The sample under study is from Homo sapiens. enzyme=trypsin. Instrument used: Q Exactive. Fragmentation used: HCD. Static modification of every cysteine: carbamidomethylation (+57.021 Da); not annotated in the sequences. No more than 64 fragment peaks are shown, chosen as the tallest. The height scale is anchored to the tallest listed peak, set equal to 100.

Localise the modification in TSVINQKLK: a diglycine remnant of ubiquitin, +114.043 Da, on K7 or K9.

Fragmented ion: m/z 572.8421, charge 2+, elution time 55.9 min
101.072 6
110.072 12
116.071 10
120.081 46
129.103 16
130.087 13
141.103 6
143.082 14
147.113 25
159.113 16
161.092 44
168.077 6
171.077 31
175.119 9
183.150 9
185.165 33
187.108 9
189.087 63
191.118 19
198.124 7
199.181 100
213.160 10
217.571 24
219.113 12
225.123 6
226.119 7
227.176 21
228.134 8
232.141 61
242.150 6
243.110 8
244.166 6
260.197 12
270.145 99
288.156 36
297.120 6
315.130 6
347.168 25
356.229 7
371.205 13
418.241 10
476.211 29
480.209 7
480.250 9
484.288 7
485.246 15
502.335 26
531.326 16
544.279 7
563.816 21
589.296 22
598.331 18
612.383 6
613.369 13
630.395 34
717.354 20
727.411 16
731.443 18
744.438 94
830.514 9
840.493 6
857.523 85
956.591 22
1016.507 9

With the modification at K7, the peptide reads TSVINQK[+114.0429]LK. Take y(1) at 147.113 and y(2) at 260.197: this evidence fits K7 and not K9.

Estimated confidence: 90%
Explained peaks:
101.072  Imm-Q
129.103  y(1)-H2O
130.087  y(1)-NH3
147.113  y(1)
159.113  int SV-CO
161.092  a(2)
171.077  b(2)-H2O
185.165  int VI-CO
187.108  int SV
189.087  b(2)
213.160  int VI
228.134  int IN
243.110  int NQ
260.197  y(2)
270.145  b(3)-H2O
288.156  b(3)
356.229  int K[+114.0429]L
371.205  int QK[+114.0429]
484.288  int QK[+114.0429]L
485.246  int NQK[+114.0429]
502.335  y(3)
598.331  int INQK[+114.0429]
612.383  y(4)-H2O
613.369  y(4)-NH3
630.395  y(4)
727.411  y(5)-NH3
744.438  y(5)
840.493  y(6)-NH3
857.523  y(6)
956.591  y(7)